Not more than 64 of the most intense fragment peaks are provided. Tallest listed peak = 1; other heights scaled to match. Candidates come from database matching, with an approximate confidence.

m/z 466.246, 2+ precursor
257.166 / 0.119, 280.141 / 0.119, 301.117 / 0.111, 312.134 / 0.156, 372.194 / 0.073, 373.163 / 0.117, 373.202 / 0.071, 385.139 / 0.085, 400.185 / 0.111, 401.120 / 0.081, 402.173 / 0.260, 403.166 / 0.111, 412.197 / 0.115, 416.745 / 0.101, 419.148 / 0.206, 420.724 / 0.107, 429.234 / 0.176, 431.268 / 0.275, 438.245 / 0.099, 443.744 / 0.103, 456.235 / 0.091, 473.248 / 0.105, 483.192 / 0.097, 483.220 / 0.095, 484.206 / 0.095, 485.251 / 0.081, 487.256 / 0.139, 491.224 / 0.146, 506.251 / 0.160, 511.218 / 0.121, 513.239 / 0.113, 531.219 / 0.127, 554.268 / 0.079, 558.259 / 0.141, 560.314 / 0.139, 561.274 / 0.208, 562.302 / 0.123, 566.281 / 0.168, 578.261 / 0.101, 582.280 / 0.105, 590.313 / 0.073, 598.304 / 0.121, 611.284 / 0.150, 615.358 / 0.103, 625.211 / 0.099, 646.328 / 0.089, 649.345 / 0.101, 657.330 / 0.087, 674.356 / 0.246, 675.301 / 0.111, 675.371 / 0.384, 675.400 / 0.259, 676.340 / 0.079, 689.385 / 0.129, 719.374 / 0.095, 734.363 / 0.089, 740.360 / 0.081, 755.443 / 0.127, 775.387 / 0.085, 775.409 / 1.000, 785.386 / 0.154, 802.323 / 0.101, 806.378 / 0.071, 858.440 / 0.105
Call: [+57.0215]-VTNEGVQK, likely
Measured neutral mass: 930.477 Da
Matched peaks: y2-H2O = 257.17, b3 = 372.19, y4 = 431.27, b4-NH3 = 484.21, b5 = 558.26, y5 = 560.31, b6 = 657.33, y6 = 674.36, y7 = 775.41, b7 = 785.39

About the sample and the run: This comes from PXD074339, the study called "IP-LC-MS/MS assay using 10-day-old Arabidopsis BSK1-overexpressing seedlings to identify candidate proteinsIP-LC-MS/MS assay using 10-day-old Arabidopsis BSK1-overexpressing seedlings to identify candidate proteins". This sample is of Arabidopsis thaliana origin. Sample conditions: material: seedlings; time: 10 days; extract: anti-GFP immunoprecipitation. Proteins were cut into peptides with trypsin. Instrument: timsTOF Pro; fragmentation: CID.